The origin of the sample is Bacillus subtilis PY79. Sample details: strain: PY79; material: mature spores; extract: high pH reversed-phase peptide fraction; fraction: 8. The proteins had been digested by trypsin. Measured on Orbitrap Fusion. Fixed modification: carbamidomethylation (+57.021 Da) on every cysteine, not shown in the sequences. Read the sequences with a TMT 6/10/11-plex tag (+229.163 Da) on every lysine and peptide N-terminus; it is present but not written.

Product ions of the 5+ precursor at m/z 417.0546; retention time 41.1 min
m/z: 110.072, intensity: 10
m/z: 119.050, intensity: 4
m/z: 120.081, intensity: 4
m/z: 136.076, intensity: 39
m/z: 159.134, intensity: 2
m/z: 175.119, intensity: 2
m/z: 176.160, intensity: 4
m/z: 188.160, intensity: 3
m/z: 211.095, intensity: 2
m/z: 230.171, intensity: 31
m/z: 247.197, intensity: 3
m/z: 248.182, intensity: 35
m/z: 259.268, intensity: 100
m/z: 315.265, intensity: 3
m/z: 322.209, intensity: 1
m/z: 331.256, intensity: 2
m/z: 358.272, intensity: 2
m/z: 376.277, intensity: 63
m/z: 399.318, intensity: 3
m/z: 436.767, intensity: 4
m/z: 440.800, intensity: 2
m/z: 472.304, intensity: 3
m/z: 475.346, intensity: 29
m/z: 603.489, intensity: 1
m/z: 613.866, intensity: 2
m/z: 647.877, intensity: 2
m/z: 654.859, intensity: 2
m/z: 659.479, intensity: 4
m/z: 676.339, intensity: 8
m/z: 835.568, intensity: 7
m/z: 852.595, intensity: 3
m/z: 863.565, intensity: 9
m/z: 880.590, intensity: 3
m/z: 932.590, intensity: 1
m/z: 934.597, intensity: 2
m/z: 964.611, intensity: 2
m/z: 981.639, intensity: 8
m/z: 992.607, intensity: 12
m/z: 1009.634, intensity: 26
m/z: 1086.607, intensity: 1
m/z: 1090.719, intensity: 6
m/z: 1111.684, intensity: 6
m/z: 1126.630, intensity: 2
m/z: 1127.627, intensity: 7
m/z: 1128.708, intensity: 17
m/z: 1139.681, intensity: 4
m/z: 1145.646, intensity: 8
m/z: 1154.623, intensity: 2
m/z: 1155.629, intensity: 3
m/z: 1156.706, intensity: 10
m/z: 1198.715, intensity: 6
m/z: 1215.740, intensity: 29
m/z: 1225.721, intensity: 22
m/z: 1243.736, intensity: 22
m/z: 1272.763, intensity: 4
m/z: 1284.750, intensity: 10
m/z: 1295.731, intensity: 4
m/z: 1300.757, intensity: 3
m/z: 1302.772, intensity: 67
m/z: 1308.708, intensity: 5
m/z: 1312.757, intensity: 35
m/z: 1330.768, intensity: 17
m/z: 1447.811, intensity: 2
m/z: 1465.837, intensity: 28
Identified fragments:
376.277 y1
475.346 y2
880.590 b3
440.800 b3^2
1009.634 b4
1156.706 b5
1243.736 b6
1330.768 b7
863.565 b3-NH3
992.607 b4-NH3
1139.681 b5-NH3
1225.721 b6-H2O
1312.757 b7-H2O
852.595 a3
981.639 a4
1128.708 a5
1215.740 a6
1302.772 a7
110.072 Imm-H
120.081 Imm-F
136.076 Imm-Y
230.171 tag ion
Best match: RKHEFSSYLVK (high, 99%)
Mods: only the fixed ones | Molecular formula: C88[13C]12H160N21[15N]3O23 | Calculated monoisotopic mass: 2080.2402 Da | Matched intensity: 61% | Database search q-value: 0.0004 | Protein match: 1-pyrroline-5-carboxylate dehydrogenase (rocA, P39634) | Protein positions: 111-121 | Taxon: Bacillus subtilis | Observed mass: 2080.237 Da